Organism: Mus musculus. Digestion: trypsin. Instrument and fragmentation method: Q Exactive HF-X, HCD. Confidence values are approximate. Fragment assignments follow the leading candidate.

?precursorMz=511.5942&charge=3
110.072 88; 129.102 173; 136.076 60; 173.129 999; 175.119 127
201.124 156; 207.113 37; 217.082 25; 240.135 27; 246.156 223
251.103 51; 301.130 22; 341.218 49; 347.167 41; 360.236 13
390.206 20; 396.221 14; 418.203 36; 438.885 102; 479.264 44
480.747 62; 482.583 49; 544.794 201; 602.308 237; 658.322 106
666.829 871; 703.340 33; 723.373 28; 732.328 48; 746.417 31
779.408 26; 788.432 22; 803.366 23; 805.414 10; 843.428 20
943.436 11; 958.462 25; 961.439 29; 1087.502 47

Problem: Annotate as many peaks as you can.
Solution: 173.129 -> a2; 666.829 -> y12^2+; 602.308 -> y11^2+; 246.156 -> y2; 544.794 -> y10^2+; 201.124 -> b2; 175.119 -> y1; 658.322 -> y12-NH3^2+; 480.747 -> y9^2+; 482.583 -> y13^3+; 703.340 -> y7; 723.373 -> y13^2+

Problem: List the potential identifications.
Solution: SIEDKTRGEAAEAR
Match probability: 99%